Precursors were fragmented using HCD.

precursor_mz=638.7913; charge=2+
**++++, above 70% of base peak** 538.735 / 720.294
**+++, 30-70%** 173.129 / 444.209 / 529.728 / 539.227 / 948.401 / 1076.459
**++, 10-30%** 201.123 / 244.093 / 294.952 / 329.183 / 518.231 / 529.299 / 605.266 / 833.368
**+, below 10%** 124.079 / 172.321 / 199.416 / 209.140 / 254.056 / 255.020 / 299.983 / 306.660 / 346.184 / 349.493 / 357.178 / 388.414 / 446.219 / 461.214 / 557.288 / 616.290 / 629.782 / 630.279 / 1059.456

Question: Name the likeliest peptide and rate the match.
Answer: SIQDIDSGDNGR, 0.99

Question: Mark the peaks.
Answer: 346.184 [y3], 461.214 [y4], 518.231 [y5], 605.266 [y6], 720.294 [y7], 833.368 [y8], 948.401 [y9], 1076.459 [y10], 538.735 [y10++], 201.123 [b2], 329.183 [b3], 444.209 [b4], 557.288 [b5], 529.728 [y10-H2O++], 173.129 [a2], 529.299 [a5], 629.782 [p-H2O++], 630.279 [p-NH3++], 244.093 [int. QD], 357.178 [int. IQD]

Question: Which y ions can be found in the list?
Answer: y3, y4, y5, y6, y7, y8, y9 and y10.

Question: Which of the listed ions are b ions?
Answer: b2, b3, b4 and b5.

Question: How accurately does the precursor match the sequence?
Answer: The mass error is -0.8 ppm, as the calculated m/z is 638.7918.

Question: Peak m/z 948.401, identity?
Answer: m/z 948.401 is y9: the last 9 residues (DIDSGDNGR), charge 1+.